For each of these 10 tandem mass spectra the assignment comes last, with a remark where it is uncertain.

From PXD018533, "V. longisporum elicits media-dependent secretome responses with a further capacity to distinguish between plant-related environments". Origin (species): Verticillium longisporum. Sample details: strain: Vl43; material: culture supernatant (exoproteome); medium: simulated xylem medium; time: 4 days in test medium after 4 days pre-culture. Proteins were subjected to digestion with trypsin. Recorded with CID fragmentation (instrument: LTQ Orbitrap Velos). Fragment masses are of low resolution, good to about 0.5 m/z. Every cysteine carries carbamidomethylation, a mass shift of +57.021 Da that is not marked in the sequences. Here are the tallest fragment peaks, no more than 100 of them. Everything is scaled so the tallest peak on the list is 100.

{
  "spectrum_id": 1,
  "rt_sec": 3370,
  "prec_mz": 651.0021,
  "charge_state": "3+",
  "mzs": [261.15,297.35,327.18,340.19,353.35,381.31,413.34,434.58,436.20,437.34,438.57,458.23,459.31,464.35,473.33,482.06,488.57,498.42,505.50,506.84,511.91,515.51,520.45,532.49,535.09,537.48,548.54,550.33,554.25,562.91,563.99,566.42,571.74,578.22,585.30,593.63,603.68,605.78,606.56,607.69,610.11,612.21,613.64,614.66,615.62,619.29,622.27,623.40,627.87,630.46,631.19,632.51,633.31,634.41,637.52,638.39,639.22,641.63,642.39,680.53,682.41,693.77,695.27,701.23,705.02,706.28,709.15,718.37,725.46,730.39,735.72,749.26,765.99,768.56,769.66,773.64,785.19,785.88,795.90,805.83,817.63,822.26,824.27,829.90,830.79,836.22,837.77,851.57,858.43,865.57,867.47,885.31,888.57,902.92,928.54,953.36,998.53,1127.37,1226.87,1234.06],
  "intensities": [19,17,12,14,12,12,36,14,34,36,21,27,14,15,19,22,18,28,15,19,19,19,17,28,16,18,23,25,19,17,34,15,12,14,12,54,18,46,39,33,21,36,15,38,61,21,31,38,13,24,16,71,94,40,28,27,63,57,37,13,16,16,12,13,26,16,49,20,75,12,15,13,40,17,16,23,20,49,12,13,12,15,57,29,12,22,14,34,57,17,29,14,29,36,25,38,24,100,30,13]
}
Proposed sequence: IGEILEETLEVDQTYAK (confidence 99%)
Labelled peaks:
- 381.31: y3+
- 413.34: b4+
- 482.06: y4+
- 610.11: y5+
- 725.46: y6+
- 785.88: b14++
- 824.27: y7+
- 858.43: b15-H2O++
- 867.47: b15++
- 885.31: b8+
- 902.92: b16++
- 953.36: y8+
- 998.53: b9+
- 1127.37: b10+

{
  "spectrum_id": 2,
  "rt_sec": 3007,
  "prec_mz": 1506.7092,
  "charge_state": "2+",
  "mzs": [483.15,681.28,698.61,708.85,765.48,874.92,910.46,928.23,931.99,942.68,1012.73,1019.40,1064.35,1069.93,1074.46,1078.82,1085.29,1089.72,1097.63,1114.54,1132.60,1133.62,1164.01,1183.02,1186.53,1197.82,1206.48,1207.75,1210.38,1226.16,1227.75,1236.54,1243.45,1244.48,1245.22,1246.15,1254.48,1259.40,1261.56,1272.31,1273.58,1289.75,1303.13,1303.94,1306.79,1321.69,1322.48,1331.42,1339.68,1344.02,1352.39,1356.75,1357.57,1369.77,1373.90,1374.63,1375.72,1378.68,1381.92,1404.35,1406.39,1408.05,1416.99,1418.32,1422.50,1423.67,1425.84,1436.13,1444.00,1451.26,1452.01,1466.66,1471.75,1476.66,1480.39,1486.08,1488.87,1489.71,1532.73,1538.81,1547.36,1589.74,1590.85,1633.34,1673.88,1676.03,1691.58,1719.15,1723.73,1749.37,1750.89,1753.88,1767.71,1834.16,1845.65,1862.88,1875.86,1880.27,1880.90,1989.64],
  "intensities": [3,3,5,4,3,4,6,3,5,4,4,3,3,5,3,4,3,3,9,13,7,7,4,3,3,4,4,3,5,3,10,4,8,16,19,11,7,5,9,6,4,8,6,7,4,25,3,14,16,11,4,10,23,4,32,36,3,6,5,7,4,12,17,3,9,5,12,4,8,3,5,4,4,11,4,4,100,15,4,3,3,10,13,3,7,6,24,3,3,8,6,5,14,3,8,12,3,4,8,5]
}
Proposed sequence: FSVTAPSGANTVLCANTPSNLGLTCTSGASG (confidence 90%)
Labelled peaks:
- 910.46: y10+
- 1114.54: b12-H2O+
- 1132.60: b12+
- 1206.48: y13-H2O+
- 1227.75: b13-H2O+
- 1321.69: y14+
- 1422.50: y15+
- 1423.67: y15+ isotope
- 1476.66: b15+
- 1589.74: y17-H2O+
- 1590.85: b16+
- 1673.88: b17-H2O+
- 1691.58: b17+
- 1767.71: y18+
- 1862.88: y19-H2O+
- 1875.86: b19+
- 1880.90: y19+

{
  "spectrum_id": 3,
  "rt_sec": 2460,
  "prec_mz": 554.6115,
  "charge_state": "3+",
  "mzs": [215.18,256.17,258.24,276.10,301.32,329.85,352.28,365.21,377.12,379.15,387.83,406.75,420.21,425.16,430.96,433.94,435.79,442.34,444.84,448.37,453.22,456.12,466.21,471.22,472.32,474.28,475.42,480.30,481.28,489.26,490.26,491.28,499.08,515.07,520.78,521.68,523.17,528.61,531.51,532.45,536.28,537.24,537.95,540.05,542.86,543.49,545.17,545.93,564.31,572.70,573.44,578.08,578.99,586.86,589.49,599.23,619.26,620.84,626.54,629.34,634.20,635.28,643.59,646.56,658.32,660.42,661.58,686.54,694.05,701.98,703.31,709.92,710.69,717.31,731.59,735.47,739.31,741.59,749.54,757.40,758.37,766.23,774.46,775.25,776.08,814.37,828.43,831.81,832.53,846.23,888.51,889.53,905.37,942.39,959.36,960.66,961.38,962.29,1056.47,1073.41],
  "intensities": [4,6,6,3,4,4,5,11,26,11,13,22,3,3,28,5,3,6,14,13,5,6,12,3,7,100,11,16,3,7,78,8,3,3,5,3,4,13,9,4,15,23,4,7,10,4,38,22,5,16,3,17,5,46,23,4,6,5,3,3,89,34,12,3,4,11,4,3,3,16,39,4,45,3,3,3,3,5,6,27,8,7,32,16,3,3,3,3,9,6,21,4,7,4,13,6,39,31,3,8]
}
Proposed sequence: LEYHDVMANVITEK (confidence 99%)
Labelled peaks:
- 215.18: a2+
- 276.10: y2+
- 377.12: y3+
- 387.83: y7++
- 444.84: b7++
- 474.28: y12+++
- 480.30: b8++
- 490.26: y4+
- 491.28: y4+ isotope
- 537.24: b9++
- 586.86: b10++
- 589.49: y5+
- 643.59: b11++
- 658.32: b5+
- 703.31: y6+
- 710.69: y12++
- 757.40: b6+
- 774.46: y7+
- 888.51: b7+
- 889.53: b7+ isotope
- 905.37: y8+
- 959.36: b8+
- 1073.41: b9+

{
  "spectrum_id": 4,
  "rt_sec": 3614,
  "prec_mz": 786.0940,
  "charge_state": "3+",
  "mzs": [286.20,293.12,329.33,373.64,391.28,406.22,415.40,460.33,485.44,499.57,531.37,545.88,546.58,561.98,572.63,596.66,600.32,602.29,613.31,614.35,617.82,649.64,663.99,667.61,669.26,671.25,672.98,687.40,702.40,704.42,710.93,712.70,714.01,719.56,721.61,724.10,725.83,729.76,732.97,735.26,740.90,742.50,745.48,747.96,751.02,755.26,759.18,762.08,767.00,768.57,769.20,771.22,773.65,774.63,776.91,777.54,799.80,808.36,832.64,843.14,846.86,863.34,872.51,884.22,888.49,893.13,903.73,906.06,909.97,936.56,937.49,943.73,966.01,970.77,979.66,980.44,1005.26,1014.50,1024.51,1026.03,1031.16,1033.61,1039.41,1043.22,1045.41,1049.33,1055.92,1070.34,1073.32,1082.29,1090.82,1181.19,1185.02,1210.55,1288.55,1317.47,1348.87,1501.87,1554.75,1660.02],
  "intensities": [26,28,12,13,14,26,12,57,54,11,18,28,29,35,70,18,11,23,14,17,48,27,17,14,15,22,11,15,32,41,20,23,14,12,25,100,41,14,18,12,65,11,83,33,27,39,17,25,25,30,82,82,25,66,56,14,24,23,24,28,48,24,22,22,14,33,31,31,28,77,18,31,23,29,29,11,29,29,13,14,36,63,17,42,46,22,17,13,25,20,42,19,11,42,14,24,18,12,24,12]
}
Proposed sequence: EVLLSAGAFQSPQLLMVSGVGPR (confidence 45%) or EVILSAGAFQSPQLLMVSGVGPR (confidence 45%)
The sequence fits with Ile and with Leu.
Labelled peaks (best match):
- 329.33: y3+
- 485.44: y5+
- 613.31: b6+
- 671.25: y7+ or y13++
- 721.61: b14++
- 735.26: y14++
- 769.20: b15-H2O++
- 808.36: y15++
- 872.51: y17++
- 884.22: b17-H2O++
- 888.49: b9+
- 893.13: b17++
- 936.56: b18++
- 1014.50: b20++
- 1043.22: b21++
- 1554.75: b15+

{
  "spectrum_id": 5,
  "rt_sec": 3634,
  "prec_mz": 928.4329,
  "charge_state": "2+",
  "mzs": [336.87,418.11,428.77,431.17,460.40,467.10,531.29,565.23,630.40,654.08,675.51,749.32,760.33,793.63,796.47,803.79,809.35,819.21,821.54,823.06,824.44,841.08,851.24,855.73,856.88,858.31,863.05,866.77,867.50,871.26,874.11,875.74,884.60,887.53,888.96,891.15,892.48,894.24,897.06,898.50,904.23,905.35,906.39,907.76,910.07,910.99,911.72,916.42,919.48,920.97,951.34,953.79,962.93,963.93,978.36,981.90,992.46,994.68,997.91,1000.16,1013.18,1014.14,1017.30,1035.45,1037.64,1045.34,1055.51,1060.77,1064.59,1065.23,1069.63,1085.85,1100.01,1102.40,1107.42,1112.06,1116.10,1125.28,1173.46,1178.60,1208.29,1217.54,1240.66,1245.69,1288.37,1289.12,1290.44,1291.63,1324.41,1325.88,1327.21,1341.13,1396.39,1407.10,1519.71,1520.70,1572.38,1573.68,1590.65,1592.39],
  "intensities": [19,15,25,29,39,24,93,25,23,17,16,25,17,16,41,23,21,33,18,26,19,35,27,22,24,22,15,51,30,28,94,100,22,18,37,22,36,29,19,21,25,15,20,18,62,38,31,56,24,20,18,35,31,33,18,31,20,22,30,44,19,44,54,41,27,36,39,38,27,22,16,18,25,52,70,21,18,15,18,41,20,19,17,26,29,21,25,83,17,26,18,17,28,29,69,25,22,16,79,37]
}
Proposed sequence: FICTNLDNSLLDIACS (confidence 90%)
Labelled peaks:
- 336.87: y3+
- 565.23: y5+
- 749.32: b6+
- 919.48: precursor-H2O++
- 978.36: b8+
- 992.46: y9+
- 1107.42: y10+
- 1178.60: b10+
- 1291.63: b11+
- 1519.71: b13+
- 1520.70: b13+ isotope
- 1573.68: b14-NH3+
- 1590.65: b14+

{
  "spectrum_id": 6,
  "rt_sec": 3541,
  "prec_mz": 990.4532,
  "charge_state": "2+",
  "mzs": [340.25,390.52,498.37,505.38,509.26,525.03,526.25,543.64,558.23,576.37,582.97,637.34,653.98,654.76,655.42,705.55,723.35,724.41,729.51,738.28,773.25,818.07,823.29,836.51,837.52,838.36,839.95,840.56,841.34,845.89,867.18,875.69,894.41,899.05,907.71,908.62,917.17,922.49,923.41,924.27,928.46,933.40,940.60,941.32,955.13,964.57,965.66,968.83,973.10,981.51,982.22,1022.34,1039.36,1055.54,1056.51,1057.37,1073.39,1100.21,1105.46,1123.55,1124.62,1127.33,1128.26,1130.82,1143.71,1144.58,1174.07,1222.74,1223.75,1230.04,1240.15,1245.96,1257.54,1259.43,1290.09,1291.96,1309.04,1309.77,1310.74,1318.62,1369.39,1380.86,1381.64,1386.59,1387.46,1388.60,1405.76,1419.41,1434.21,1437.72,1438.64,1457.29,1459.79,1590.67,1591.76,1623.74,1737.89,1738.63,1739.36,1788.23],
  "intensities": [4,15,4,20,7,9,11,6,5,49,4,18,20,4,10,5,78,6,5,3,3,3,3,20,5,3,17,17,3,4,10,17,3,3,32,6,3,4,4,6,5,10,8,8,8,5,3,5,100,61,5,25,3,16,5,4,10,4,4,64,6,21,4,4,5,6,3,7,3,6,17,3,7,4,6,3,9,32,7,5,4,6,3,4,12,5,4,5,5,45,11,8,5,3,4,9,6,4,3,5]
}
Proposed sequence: QNNWGAWTDALFADNTR (confidence 99%)
Labelled peaks:
- 340.25: b3-NH3+
- 390.52: y3+
- 505.38: y4+
- 526.25: b4-NH3+
- 576.37: y5+
- 655.42: y11++
- 723.35: y6+
- 724.41: y6+ isotope
- 836.51: y7+
- 837.52: y7+ isotope
- 840.56: b7-NH3+
- 907.71: y8+
- 908.62: y8+ isotope
- 940.60: b8-H2O+
- 981.51: precursor-H2O++
- 1022.34: y9+
- 1055.54: b9-H2O+
- 1073.39: b9+
- 1123.55: y10+
- 1124.62: y10+ isotope
- 1144.58: b10+
- 1257.54: b11+
- 1309.77: y11+
- 1310.74: y11+ isotope
- 1380.86: y12+
- 1386.59: b12-H2O+
- 1437.72: y13+
- 1438.64: y13+ isotope
- 1590.67: b14+
- 1623.74: y14+
- 1737.89: y15+

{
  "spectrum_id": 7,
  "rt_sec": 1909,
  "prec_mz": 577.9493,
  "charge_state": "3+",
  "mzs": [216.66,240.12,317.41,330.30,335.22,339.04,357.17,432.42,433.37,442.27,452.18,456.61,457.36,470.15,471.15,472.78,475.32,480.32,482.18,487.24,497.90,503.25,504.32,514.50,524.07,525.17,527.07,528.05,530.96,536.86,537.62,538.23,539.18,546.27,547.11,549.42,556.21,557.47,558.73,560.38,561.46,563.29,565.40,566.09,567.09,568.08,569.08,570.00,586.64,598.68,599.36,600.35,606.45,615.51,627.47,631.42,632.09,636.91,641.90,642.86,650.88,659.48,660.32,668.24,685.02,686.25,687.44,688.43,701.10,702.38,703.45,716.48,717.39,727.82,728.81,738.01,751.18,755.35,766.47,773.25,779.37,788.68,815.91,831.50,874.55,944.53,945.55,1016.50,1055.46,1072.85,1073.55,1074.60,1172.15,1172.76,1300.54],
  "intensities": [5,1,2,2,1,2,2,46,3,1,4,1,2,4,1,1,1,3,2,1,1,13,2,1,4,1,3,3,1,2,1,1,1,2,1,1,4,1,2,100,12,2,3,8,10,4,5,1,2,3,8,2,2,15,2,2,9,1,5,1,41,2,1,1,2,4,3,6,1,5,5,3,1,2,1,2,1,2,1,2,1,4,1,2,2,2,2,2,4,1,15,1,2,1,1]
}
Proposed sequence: GVTVLESSGDAGVGAPCR (confidence 99%)
Labelled peaks:
- 216.66: y3++
- 357.17: b4+
- 432.42: y3+
- 433.37: y3+ isotope
- 470.15: b5+
- 471.15: b5+ isotope
- 480.32: y10++
- 503.25: y4+
- 504.32: y4+ isotope
- 524.07: y11++
- 560.38: y5+
- 561.46: y5+ isotope
- 567.09: y12++
- 599.36: b6+
- 600.35: b6+ isotope
- 606.45: b14-H2O++
- 615.51: b14++
- 632.09: y13++
- 641.90: b15-H2O++
- 650.88: b15++
- 659.48: y6+
- 660.32: y6+ isotope
- 686.25: b7+
- 687.44: b7+ isotope
- 688.43: y14++
- 716.48: y7+
- 717.39: y7+ isotope
- 738.01: y15++
- 788.68: y16++
- 1016.50: b11+
- 1055.46: b12-H2O+
- 1073.55: b12+
- 1074.60: b12+ isotope

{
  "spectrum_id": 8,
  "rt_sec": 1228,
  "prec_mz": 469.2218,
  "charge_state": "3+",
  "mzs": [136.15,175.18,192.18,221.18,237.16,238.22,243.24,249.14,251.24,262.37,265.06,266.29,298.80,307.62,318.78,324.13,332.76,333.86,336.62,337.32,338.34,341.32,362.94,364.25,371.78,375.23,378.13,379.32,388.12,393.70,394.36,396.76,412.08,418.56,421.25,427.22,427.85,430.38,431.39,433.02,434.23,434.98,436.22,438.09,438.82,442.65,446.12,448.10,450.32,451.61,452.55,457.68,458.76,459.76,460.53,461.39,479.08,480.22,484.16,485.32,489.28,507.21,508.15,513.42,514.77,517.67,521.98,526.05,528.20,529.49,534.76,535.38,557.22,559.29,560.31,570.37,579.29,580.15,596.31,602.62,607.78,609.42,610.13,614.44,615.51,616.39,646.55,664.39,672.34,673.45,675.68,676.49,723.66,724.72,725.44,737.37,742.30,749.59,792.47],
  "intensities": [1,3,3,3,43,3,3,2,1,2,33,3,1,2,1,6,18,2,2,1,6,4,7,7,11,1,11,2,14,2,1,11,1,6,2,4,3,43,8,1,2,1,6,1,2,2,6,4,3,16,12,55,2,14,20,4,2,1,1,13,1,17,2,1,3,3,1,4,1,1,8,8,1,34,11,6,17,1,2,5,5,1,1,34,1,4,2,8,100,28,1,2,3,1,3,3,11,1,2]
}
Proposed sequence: HLIGNEQEM[+15.9949]YR (confidence 99%)
Labelled peaks:
- 175.18: y1+
- 332.76: b6++
- 338.34: y2+
- 364.25: b3+
- 371.78: y5++
- 396.76: b7++
- 421.25: b4+
- 436.22: y6++
- 485.32: y3+
- 534.76: b9++
- 535.38: b5+
- 596.31: y4-H2O+
- 614.44: y4+
- 615.51: y4+ isotope
- 616.39: b10++
- 664.39: b6+
- 742.30: y5+

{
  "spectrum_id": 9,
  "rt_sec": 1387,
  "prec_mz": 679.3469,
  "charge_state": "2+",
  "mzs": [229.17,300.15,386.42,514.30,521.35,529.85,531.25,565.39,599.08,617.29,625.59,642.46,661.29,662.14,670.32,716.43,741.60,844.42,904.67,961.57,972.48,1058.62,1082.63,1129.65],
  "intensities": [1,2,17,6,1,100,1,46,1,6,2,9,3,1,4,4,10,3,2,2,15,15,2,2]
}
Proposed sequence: VEAPGYVQQPGGR (confidence 99%)
Labelled peaks:
- 229.17: b2+
- 386.42: y4+
- 514.30: y5+
- 529.85: y10++
- 565.39: y11++
- 617.29: b6+
- 642.46: y6+
- 670.32: precursor-H2O++
- 716.43: b7+
- 741.60: y7+
- 844.42: b8+
- 904.67: y8+
- 972.48: b9+
- 1058.62: y10+
- 1129.65: y11+

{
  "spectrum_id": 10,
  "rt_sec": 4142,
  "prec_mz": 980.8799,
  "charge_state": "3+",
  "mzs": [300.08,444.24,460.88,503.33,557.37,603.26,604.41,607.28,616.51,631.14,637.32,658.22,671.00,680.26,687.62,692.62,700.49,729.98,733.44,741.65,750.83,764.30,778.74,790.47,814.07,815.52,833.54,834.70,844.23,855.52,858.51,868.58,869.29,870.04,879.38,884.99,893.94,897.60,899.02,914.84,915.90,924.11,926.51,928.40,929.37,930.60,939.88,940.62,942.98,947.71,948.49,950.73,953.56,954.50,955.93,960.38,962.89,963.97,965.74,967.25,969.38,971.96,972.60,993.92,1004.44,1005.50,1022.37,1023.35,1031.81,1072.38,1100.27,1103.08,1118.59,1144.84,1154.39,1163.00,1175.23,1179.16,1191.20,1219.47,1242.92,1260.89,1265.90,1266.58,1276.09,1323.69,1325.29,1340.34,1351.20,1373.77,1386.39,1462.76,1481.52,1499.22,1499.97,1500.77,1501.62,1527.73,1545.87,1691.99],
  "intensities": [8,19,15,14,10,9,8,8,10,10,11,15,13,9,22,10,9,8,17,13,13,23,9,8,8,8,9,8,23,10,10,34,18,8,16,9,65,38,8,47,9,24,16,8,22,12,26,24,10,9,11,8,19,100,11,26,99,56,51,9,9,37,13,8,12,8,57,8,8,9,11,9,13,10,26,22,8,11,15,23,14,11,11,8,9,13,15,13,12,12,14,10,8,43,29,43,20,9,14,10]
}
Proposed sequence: GGAGGTTTTVTTLAALTAAAVAEGPAIIIVSGK (confidence 90%)
Labelled peaks:
- 300.08: b5+
- 503.33: y5+
- 603.26: b8+
- 616.51: y6+
- 687.62: b16++
- 893.94: b21++
- 897.60: y9+
- 929.37: b22++
- 954.50: y10+
- 993.92: b23++
- 1022.37: b24++
- 1118.59: b13+
- 1163.00: b27++
- 1276.09: b29++
- 1373.77: b16+
- 1545.87: b18+